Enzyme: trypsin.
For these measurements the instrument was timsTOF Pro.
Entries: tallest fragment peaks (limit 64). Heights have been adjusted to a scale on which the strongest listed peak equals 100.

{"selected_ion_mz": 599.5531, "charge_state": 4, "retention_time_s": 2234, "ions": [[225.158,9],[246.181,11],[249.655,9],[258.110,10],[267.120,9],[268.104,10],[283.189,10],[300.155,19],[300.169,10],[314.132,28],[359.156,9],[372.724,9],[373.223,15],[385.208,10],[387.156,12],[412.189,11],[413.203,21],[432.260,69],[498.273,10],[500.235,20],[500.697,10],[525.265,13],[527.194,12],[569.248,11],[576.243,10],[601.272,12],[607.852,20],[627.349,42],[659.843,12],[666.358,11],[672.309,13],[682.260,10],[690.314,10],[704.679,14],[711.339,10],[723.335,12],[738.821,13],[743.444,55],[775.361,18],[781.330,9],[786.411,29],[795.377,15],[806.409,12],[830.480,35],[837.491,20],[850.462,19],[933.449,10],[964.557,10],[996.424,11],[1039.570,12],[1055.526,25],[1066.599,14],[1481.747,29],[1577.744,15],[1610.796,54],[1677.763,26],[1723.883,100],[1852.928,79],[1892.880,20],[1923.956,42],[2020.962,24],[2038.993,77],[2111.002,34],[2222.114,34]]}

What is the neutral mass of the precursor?
2394.183 Da = 4 × (m/z − 1.00728).

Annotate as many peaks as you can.
y2: 246.18
y3: 432.26
y6: 743.44
y7: 830.48
y9: 1066.60
y11 2+: 659.84
y12: 1481.75
y13: 1610.80
y14: 1723.88
y15: 1852.93
y16: 1923.96
y17: 2038.99
y18 2+: 1055.53
b7: 672.31
y17-H2O: 2020.96
b6-H2O: 525.27
internal ADA: 258.11
internal LAD: 300.16
internal IW: 300.17
internal VSPT: 385.21
internal PTIW: 498.27

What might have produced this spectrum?
TALADAEIEYHDHVSPTIWVK (99%)

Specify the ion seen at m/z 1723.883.
The identity of the m/z 1723.883 peak is y14: the last 14 residues (IEYHDHVSPTIWVK), charge 1+.

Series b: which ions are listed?
b7.

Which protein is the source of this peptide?
Isoleucine--tRNA ligase (ileS, Q9AAA5), residues 208 to 228.